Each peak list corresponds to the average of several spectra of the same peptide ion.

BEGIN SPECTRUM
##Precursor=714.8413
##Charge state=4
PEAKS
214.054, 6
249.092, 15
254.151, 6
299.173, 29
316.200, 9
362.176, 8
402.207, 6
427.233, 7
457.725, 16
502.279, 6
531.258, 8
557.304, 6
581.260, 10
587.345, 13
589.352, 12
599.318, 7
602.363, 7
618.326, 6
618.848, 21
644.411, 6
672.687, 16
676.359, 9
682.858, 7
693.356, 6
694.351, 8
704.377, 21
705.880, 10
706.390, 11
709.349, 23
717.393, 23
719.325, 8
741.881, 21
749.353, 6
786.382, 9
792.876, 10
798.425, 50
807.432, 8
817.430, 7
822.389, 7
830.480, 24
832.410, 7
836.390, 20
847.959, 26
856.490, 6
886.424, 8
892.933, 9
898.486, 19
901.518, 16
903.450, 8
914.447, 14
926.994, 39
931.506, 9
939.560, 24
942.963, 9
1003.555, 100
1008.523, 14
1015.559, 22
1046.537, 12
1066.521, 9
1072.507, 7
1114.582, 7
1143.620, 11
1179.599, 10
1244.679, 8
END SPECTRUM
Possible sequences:
* SAPSSHYTLQLSSSSNYDNLN[Deamidated]GWAKK, strong
Chemical formula: C124H186N34O44
Calculated monoisotopic mass: 2855.3362 Da
Source protein: Cell division protein DamX (damX, P11557)
Residues: 342-367
Order not shown by the fragments: S1-Q10, S14-Y17, N19-L20, G22-K26
Fragment ions:
589.35,y5
704.38,y6
749.35,y13^2
792.88,y14^2
836.39,y15^2
892.93,y16^2
931.51,y8
1046.54,y9
1072.51,b10

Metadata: Sample origin: Escherichia coli. Fragmentation method: HCD.